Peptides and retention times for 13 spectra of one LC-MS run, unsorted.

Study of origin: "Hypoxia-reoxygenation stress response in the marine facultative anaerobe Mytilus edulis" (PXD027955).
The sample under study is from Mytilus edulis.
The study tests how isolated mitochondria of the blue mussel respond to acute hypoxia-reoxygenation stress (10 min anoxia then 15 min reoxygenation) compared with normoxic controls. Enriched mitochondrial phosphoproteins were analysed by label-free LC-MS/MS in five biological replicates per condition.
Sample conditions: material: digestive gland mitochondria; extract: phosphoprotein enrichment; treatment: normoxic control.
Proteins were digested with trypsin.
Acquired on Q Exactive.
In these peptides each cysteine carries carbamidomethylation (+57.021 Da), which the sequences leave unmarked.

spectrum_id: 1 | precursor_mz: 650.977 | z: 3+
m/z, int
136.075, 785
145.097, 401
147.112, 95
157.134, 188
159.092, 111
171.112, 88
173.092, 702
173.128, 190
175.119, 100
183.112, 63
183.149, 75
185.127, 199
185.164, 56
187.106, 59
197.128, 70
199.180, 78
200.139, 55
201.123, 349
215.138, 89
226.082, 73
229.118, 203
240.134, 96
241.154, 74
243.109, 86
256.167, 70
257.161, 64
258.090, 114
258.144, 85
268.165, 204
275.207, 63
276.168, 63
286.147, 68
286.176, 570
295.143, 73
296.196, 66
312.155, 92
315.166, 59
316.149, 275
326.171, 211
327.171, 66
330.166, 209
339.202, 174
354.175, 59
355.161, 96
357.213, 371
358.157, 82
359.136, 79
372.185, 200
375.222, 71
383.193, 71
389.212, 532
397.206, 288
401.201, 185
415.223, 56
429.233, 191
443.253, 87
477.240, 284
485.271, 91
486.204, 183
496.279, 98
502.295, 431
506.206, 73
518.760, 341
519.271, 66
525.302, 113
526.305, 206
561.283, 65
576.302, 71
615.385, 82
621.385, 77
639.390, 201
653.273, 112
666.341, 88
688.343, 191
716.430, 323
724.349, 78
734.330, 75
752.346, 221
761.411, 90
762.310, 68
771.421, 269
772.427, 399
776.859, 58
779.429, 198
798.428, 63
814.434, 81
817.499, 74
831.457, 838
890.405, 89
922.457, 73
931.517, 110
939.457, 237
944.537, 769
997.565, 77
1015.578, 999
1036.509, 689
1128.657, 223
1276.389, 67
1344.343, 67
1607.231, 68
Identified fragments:
  147.112 y1 +K
  275.207 y2 +K
  666.341 y5 +DEF
  779.429 y6 +L
  939.457 y7 +C
  1036.509 y8 +P
  518.760 y8++
  359.136 b4
  506.206 b5 +F
  653.273 b6 +F
  752.346 b7 +V
  761.411 y6-H2O
  890.405 y14-NH3++
  688.343 b7-CH4SO
  734.330 b7-H2O
  724.349 a7
  136.075 imm Y
Sequence: GPGM(+15.99)FFVYPCLDEFKK, probability 0.99
Likely interfering peptide: TAIAIDTIINQK, 2+, precursor 650.88. Ions: b2 173.092, b3 286.176, b4 357.213, y3 389.212, y4 502.295, y5 615.385, y6 716.430, y7 831.457, y8 944.537, y9 1015.578, y10 1128.657
Eluted at 109.9 min

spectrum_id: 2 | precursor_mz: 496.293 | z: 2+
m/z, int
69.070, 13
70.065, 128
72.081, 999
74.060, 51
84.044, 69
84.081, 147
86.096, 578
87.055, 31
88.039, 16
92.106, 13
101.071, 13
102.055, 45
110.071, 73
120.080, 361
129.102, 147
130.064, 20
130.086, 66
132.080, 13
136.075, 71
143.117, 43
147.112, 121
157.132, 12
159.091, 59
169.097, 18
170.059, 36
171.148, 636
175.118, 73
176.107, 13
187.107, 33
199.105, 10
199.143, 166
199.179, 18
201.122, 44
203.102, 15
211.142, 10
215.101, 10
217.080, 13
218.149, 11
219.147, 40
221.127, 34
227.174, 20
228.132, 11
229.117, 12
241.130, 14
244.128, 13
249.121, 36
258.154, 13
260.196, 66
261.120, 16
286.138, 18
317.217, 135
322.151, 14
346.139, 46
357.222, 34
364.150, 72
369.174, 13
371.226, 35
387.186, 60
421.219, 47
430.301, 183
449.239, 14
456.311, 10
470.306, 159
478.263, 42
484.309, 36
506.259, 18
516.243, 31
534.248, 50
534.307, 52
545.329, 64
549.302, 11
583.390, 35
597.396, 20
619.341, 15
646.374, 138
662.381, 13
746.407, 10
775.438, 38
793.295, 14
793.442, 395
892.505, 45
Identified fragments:
  147.112 y1 +K
  260.196 y2 +I
  317.217 y3 +G
  430.301 y4 +L
  545.329 y5 +D
  646.374 y6 +T
  793.442 y7 +F
  892.505 y8 +V
  199.143 b2 +VV
  129.102 y1-H2O
  130.086 y1-NH3
  775.438 y7-H2O
  171.148 a2
  201.122 internal DL-CO
  217.080 internal TD
  221.127 internal FT-CO
  229.117 internal DL
  249.121 internal FT
  286.138 internal DLG
  346.139 internal FTD-H2O
  364.150 internal FTD
  387.186 internal TDLG
  72.081 imm V
  74.060 imm T
  84.081 imm K-NH3
  86.096 imm L/I
  88.039 imm D
  120.080 imm F
Sequence: VVFTDLGIK, probability 0.99
Eluted at 90.4 min

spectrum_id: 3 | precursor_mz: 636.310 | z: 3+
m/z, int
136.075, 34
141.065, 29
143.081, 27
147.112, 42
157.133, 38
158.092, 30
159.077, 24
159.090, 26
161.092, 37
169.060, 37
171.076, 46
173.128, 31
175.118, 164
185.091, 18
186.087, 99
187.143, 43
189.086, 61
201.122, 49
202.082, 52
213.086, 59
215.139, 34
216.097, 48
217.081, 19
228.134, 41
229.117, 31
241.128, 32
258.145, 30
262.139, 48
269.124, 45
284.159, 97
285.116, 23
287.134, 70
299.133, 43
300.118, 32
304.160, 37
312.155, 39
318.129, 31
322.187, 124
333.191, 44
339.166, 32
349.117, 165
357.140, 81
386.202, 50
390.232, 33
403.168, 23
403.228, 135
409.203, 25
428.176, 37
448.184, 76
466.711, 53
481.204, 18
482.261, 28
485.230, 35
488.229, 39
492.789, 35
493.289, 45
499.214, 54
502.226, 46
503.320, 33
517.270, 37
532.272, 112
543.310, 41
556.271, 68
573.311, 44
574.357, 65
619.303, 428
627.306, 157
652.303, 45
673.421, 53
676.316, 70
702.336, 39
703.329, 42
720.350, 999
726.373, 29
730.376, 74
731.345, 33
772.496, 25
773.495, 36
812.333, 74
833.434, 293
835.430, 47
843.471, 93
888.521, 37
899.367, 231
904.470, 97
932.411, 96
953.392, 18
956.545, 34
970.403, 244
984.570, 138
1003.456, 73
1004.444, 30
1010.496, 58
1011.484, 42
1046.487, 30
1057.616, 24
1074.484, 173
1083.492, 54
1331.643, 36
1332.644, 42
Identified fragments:
  175.118 y1 +R
  304.160 y2 +E
  403.228 y3 +V
  532.272 y4 +E
  619.303 y5 +S
  720.350 y6 +T
  833.434 y7 +I
  904.470 y8 +A
  1331.643 y13
  730.376 y14++ +K
  202.082 b2 +SN
  349.117 b3 +M(+15.99)
  448.184 b4 +V
  932.411 b9
  466.711 b9++
  1003.456 b10 +A
  502.226 b10++
  1074.484 b11 +A
  158.092 y1-NH3
  287.134 y2-NH3
  386.202 y3-NH3
  702.336 y6-H2O
  703.329 y6-NH3
  1046.487 a11
  143.081 internal AA
  185.091 internal PS
  187.143 internal IT-CO
  201.122 internal EV-CO
  215.139 internal IT
  217.081 internal SE
  229.117 internal EV
  300.118 internal TSE-H2O
  318.129 internal TSE
  357.140 internal PSGD
  428.176 internal PSGDA
  499.214 internal PSGDAA
  1332.644 y13 isotope
Sequence: SNM(+15.99)VKPSGDAAITSEVER, probability 0.99
Likely interfering peptide: STIASCSQDFR, 2+, precursor 636.29. Ions: b2 189.086, y2 322.187, y5 652.303, y6 812.333, y7 899.367, y8 970.403, y9 1083.492
Eluted at 46.0 min

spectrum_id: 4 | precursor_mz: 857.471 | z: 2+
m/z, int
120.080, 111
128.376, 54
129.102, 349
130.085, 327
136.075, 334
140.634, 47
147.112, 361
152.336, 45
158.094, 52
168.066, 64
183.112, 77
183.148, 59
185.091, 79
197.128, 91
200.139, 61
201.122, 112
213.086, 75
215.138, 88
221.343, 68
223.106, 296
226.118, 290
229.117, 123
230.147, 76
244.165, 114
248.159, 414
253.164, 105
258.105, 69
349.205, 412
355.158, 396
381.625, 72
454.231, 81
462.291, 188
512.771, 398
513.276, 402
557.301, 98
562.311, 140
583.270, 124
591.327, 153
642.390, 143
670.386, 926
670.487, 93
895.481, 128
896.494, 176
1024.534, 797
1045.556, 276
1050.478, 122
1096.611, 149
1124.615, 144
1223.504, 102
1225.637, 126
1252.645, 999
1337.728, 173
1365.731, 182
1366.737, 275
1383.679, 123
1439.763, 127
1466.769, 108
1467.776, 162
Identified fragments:
  147.112 y1 +K
  248.159 y2 +T
  349.205 y3 +T
  462.291 y4 +L
  591.327 y5 +E
  557.301 b5
  670.386 b6 +L
  1024.534 b9 +PQE
  512.771 b9++
  562.311 b10++ +V
  1252.645 b11 +E
  1365.731 b12 +L
  1466.769 b13 +T
  129.102 y1-H2O
  130.085 y1-NH3
  230.147 y2-H2O
  642.390 a6
  1337.728 a12
  197.128 internal TL-H2O
  201.122 internal EV-CO
  215.138 internal TL
  226.118 internal PQ
  229.117 internal EV
  258.105 internal QE
  355.158 internal PQE
  583.270 internal PQEVE
  513.276 b9++ isotope
  1366.737 b12 isotope
  1467.776 b13 isotope
Sequence: ALRDTLPQEVELTTK, probability 0.99
Eluted at 77.9 min

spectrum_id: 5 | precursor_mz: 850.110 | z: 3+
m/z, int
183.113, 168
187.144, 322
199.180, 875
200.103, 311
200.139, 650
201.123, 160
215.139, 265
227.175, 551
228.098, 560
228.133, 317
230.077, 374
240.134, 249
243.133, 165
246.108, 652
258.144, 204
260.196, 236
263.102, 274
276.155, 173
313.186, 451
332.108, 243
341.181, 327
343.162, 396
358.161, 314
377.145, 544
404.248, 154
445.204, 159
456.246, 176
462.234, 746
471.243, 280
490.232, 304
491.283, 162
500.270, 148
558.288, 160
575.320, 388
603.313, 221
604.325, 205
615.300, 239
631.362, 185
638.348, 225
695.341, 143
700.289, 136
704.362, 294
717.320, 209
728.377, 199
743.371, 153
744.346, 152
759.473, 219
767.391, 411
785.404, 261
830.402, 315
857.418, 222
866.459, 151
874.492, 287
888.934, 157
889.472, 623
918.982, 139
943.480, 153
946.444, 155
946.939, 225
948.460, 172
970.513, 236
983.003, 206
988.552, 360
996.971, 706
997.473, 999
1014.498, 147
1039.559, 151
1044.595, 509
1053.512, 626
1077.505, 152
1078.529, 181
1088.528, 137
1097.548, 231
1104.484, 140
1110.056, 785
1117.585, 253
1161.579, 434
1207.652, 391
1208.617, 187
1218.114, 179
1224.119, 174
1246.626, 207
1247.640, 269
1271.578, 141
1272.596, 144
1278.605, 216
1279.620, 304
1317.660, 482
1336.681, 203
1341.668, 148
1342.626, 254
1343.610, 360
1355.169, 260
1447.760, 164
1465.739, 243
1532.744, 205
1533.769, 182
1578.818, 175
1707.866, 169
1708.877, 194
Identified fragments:
  260.196 y2 +LK
  187.144 y3++ +I
  631.362 y5 +EE
  874.492 y7 +DK
  1044.595 y9 +GL
  1207.652 y10 +Y
  604.325 y10++
  1336.681 y11 +E
  1465.739 y12 +E
  1578.818 y13 +I
  1707.866 y14 +E
  983.003 y16++ +EK
  1161.579 y19++ +EDI
  1218.114 y20++ +L
  227.175 b2 +IL
  471.243 b4 +ED
  970.513 b8
  1341.668 b11 +IEE
  1088.528 b18++
  199.180 a2
  358.161 internal LED
  500.270 internal IEKE
  1708.877 y14 isotope
Sequence: ILEDIEKEIEEYGLDKEEILK, probability 0.99
Likely interfering peptide: NIQAEEM(+15.99)VEFSSGLK, 2+, precursor 849.40. Ions: b2 228.133, y4 404.248, y5 491.283, y6 638.348, y7 767.391, y8 866.459, y11 1271.578
Eluted at 143.6 min

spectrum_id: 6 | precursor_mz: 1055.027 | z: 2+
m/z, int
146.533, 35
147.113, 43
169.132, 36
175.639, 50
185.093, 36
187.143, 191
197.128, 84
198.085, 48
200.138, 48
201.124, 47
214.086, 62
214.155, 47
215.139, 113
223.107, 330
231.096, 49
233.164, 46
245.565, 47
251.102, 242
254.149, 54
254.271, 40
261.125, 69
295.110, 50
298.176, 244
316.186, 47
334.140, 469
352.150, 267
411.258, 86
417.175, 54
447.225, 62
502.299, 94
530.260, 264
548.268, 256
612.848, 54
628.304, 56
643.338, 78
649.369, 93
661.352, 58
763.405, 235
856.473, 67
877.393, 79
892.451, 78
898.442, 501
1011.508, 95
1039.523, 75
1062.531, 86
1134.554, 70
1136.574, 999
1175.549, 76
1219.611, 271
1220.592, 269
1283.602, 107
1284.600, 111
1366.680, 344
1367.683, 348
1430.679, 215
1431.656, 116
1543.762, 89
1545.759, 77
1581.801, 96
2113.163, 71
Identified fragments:
  147.113 y1 +K
  502.299 y4 +NQI
  649.369 y5 +F
  763.405 y6 +N
  892.451 y7 +E
  1039.523 y8 +F
  1136.574 y9 +P
  1283.602 y10 +M(+15.99)
  1430.679 y11 +F
  1543.762 y12 +L
  1011.508 y16++
  251.102 b2 +SY
  352.150 b3 +T
  1219.611 y10-CH4SO
  1366.680 y11-CH4SO
  334.140 b3-H2O
  447.225 b4-H2O
  548.268 b5-H2O
  661.352 b6-H2O
  223.107 a2
  187.143 internal TL-CO
  197.128 internal TL-H2O
  215.139 internal TL
  295.110 internal FM(+15.99)
  298.176 internal TLT-H2O
  316.186 internal TLT
  1284.600 y10 isotope
  1367.683 y11-CH4SO isotope
Sequence: SYTLTLFM(+15.99)PFENFNQIK, probability 0.90
Eluted at 141.8 min

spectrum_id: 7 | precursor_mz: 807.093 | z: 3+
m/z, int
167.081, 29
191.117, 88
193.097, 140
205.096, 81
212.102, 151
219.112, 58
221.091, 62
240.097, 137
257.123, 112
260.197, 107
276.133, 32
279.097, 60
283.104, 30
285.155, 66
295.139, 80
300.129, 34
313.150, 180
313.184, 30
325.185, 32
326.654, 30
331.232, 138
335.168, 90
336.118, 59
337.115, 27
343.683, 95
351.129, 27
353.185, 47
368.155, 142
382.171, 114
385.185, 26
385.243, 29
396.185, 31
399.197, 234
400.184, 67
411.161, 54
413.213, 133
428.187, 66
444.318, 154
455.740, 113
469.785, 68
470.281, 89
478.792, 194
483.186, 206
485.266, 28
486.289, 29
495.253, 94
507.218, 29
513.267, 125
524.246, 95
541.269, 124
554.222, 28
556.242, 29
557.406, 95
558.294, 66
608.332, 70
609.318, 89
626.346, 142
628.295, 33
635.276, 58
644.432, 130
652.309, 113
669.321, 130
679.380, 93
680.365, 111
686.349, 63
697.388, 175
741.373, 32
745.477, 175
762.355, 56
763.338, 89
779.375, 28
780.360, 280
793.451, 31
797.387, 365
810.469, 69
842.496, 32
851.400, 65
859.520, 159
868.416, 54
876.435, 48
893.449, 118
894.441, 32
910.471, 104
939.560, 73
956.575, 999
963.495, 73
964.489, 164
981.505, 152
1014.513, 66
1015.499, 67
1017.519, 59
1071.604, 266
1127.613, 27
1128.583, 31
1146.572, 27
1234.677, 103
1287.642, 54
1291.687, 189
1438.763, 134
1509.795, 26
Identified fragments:
  260.197 y2 +IK
  331.232 y3 +A
  444.318 y4 +L
  557.406 y5 +L
  644.432 y6 +S
  745.477 y7 +T
  859.520 y8 +N
  956.575 y9 +P
  478.792 y9++
  1071.604 y10 +D
  1234.677 y11 +Y
  1291.687 y12 +G
  1438.763 y13 +F
  1509.795 y14 +A
  285.155 b3 +IGN
  413.213 b4 +Q
  541.269 b5 +Q
  669.321 b6 +Q
  797.387 b7 +Q
  910.471 b8 +L
  981.505 b9 +A
  1128.583 b10 +F
  842.496 y8-NH3
  939.560 y9-NH3
  469.785 y9-H2O++
  470.281 y9-NH3++
  609.318 y11-NH3++
  396.185 b4-NH3
  524.246 b5-NH3
  652.309 b6-NH3
  779.375 b7-H2O
  780.360 b7-NH3
  893.449 b8-NH3
  963.495 b9-H2O
  964.489 b9-NH3
  191.117 internal AF-CO
  193.097 internal GY-CO
  205.096 internal FG
  212.102 internal PN
  219.112 internal AF
  221.091 internal GY
  257.123 internal QQ
  276.133 internal AFG
  279.097 internal YD
  295.139 internal PNT-H2O
  300.129 internal GNQ
  313.150 internal PNT
  313.184 internal QLA
  336.118 internal GYD
  385.185 internal QQQ
  385.243 internal SLLA
  400.184 internal PNTS
  428.187 internal GNQQ
  483.186 internal FGYD
  513.267 internal PNTSL
  626.346 internal PNTSLL
Sequence: IGNQQQQLAFGYDPNTSLLAIK, probability 0.99
Eluted at 118.1 min

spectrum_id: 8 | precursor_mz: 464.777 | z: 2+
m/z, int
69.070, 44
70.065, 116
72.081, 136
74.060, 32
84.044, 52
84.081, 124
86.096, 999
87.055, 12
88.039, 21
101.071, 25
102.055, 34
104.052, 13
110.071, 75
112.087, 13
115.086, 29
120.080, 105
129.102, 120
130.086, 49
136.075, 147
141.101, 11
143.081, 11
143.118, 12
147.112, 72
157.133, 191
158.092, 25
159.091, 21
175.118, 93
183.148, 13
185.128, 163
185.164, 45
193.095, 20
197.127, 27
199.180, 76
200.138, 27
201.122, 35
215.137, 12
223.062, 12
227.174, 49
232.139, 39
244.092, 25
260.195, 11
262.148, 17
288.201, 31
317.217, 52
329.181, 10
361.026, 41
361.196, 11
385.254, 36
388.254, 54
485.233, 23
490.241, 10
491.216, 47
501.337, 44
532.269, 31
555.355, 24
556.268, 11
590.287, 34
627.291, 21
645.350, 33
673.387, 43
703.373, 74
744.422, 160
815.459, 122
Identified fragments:
  147.112 y1 +K
  260.195 y2 +I
  317.217 y3 +G
  388.254 y4 +A
  501.337 y5 +I
  673.387 y7 +GD
  744.422 y8 +A
  815.459 y9 +A
  185.128 b2 +IA
  129.102 y1-H2O
  130.086 y1-NH3
  157.133 a2
  115.086 internal AA-CO
  143.081 internal AA
  244.092 internal AGD
  84.081 imm K-NH3
  86.096 imm L/I
  88.039 imm D
Sequence: IAAGDIAGIK, probability 0.99
Eluted at 63.4 min

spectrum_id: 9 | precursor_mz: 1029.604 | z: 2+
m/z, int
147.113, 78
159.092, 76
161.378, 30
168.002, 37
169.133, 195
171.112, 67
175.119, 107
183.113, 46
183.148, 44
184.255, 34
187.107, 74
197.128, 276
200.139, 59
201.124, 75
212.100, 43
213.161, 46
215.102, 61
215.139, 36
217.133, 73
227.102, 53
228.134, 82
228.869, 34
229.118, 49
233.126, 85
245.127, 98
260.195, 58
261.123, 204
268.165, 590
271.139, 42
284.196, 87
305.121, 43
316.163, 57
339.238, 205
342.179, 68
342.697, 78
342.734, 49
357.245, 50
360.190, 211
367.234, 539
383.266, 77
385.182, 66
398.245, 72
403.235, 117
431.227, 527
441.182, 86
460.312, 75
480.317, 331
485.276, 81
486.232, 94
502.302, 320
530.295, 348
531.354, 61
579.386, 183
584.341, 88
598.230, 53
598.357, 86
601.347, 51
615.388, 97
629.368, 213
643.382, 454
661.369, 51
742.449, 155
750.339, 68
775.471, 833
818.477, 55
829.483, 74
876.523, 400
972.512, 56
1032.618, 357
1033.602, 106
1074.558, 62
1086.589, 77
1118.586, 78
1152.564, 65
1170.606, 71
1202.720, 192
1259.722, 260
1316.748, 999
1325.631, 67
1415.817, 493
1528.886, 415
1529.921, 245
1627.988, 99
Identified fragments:
  147.113 y1 +K
  260.195 y2 +L
  460.312 y4 +SI
  531.354 y5 +A
  775.471 y7 +PF
  876.523 y8 +T
  1032.618 y10 +GV
  1202.720 y12 +GI
  1259.722 y13 +G
  1316.748 y14 +G
  1415.817 y15 +V
  1528.886 y16 +L
  1627.988 y17 +V
  261.123 b2 +YP
  360.190 b3 +V
  431.227 b4 +A
  530.295 b5 +V
  643.382 b6 +L
  742.449 b7 +V
  342.179 b3-H2O
  233.126 a2
  403.235 a4
  502.302 a5
  615.388 a6
  169.133 internal PV-CO
  171.112 internal VA
  183.113 internal VT-H2O
  197.128 internal PV
  201.124 internal VT
  213.161 internal VL
  217.133 internal PF-CO
  228.134 internal GGI
  245.127 internal PF
  268.165 internal PVA
  271.139 internal VGGG
  284.196 internal AVL
  316.163 internal PFA
  367.234 internal PVAV
  383.266 internal VAVL
  480.317 internal PVAVL
  579.386 internal PVAVLV
  629.368 internal PFASIL
Sequence: YPVAVLVGGGIGVTPFASILK, probability 0.99
Eluted at 145.2 min

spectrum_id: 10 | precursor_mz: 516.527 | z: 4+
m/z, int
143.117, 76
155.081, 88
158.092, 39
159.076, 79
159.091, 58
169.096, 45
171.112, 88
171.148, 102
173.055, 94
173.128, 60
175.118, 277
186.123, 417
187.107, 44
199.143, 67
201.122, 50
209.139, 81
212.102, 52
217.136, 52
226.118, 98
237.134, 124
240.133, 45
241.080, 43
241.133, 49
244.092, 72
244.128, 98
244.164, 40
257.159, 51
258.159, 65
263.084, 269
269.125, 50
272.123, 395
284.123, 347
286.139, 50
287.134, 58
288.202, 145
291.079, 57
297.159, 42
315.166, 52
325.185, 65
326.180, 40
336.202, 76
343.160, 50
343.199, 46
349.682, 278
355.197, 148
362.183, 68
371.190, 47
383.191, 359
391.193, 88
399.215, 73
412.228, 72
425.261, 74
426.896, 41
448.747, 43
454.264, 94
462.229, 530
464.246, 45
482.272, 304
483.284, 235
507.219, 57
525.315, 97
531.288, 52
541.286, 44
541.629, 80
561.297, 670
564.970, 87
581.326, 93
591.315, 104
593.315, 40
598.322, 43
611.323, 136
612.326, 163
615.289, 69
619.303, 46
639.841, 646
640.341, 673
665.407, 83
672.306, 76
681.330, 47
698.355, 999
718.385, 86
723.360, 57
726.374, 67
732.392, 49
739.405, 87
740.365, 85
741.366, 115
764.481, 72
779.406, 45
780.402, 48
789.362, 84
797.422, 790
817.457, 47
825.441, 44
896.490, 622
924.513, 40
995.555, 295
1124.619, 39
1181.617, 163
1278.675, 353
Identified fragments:
  175.118 y1 +R
  391.193 y3 +SE
  462.229 y4 +A
  561.297 y5 +V
  698.355 y6 +H
  349.682 y6++
  797.422 y7 +V
  399.215 y7++
  896.490 y8 +V
  448.747 y8++
  995.555 y9 +V
  1181.617 y11 +GE
  591.315 y11++
  1278.675 y12 +P
  639.841 y12++
  426.896 y12+++
  732.392 y14++ +GK
  541.286 y16+++ +SA
  564.970 y17+++ +A
  173.055 b2 +GD
  272.123 b3 +V
  371.190 b4 +V
  158.092 y1-NH3
  287.134 y2-NH3
  681.330 y6-NH3
  779.406 y7-H2O
  780.402 y7-NH3
  244.128 a3
  143.117 internal VA-CO
  155.081 internal PG
  159.076 internal AS
  171.112 internal VA
  171.148 internal VV-CO
  186.123 internal GK
  199.143 internal VV
  209.139 internal VH-CO
  237.134 internal VH
  257.159 internal AGK
  284.123 internal PGE
  286.139 internal GEV
  336.202 internal VVH
  383.191 internal PGEV
  581.326 internal PGEVVV
  640.341 y12++ isotope
Sequence: GDVVASAGKPGEVVVHVASER, probability 0.99
Eluted at 67.6 min

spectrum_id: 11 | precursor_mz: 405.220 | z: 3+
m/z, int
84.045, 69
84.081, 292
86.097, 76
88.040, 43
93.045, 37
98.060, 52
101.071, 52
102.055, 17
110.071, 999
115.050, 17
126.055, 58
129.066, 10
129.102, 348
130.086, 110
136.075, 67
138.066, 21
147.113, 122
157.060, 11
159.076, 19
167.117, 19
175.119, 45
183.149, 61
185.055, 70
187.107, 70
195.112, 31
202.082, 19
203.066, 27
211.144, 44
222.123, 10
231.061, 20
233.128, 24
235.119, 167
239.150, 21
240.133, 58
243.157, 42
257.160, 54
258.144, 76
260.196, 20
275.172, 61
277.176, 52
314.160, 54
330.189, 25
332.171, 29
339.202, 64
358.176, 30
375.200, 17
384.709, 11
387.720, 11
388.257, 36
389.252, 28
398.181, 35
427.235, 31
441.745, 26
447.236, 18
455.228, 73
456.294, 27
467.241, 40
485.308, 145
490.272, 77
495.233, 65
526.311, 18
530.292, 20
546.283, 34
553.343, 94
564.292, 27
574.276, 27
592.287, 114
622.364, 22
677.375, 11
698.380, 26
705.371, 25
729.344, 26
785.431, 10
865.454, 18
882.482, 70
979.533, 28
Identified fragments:
  147.113 y1 +K
  275.172 y2 +Q
  388.257 y3 +L
  485.308 y4 +P
  243.157 y4++
  622.364 y5 +H
  785.431 y6 +Y
  882.482 y7 +P
  441.745 y7++
  979.533 y8 +P
  490.272 y8++
  235.119 b2 +HP
  332.171 b3 +P
  592.287 b5 +PY
  729.344 b6 +H
  129.102 y1-H2O
  130.086 y1-NH3
  257.160 y2-H2O
  258.144 y2-NH3
  384.709 y6-NH3++
  865.454 y7-NH3
  314.160 b3-H2O
  574.276 b5-H2O
  564.292 a5
  167.117 internal PP-CO
  183.149 internal PL-CO
  195.112 internal PP
  211.144 internal PL
  339.202 internal PLQ
  358.176 internal PPY
  398.181 internal PYH
  455.228 internal PPPY
  495.233 internal PPYH
  705.371 internal PPYHPL
  84.045 imm Q-NH3
  84.081 imm K-NH3
  86.097 imm L/I
  101.071 imm Q
  110.071 imm H
  136.075 imm Y
Sequence: HPPPYHPLQK, probability 0.99
Eluted at 13.6 min

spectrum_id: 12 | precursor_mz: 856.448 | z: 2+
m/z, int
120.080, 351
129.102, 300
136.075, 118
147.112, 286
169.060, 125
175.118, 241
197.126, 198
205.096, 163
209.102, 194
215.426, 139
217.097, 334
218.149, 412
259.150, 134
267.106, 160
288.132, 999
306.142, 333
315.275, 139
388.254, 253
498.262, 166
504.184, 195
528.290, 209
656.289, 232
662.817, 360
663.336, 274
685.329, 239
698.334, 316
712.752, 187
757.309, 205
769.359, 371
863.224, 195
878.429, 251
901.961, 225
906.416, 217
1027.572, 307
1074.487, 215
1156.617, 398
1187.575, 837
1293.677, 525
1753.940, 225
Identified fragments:
  147.112 y1 +K
  218.149 y2 +A
  388.254 y4 +AV
  1027.572 y9
  1156.617 y10 +E
  1293.677 y11 +H
  306.142 b3 +FSA
  685.329 b6 +IHE
  1074.487 b9 +FQN
  1187.575 b10 +L
  662.817 b11++ +H
  698.334 b12++ +A
  129.102 y1-H2O
  217.097 b2-H2O
  288.132 b3-H2O
  209.102 internal HA
  267.106 internal HE
  120.080 imm F
Sequence: FSAIHEFQNLHAVAK, probability 0.99
Eluted at 68.7 min

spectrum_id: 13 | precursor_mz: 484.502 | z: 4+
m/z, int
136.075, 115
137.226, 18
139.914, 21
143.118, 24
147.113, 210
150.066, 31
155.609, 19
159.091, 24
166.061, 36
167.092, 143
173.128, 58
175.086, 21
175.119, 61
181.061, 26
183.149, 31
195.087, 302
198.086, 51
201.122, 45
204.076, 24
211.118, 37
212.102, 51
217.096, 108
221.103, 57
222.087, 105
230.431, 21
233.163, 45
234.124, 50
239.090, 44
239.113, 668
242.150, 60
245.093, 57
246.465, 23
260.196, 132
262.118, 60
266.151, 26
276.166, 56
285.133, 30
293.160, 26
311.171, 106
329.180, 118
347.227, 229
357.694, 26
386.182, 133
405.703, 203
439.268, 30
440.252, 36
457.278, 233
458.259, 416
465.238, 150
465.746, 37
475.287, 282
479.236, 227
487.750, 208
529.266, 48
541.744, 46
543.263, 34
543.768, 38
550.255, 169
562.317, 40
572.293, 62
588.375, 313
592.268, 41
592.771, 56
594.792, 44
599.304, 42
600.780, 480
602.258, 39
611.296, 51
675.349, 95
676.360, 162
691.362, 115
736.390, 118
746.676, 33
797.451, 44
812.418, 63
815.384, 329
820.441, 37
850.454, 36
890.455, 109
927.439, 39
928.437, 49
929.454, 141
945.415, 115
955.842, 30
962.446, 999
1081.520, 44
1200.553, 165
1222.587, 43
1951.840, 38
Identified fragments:
  147.113 y1 +K
  260.196 y2 +L
  347.227 y3 +S
  475.287 y4 +Q
  588.375 y5 +L
  239.113 b2 +TH
  386.182 b3 +F
  599.304 b5 +GR
  405.703 b7++ +PN
  479.236 b8++ +F
  543.263 b9++ +Q
  1200.553 b10 +D
  600.780 b10++
  457.278 y4-H2O
  458.259 y4-NH3
  221.103 b2-H2O
  592.268 b10-NH3++
  211.118 a2
  173.128 internal SL-CO
  201.122 internal SL
  212.102 internal PN
  234.124 internal NF-CO
  242.150 internal LQ
  262.118 internal NF
  285.133 internal HF
  311.171 internal LQS-H2O
  329.180 internal LQS
  602.258 internal PNFQD
  543.768 b9++ isotope
  592.771 b10-NH3++ isotope
Sequence: THFGRPNFQDFLQSLK, probability 0.99
Eluted at 102.0 min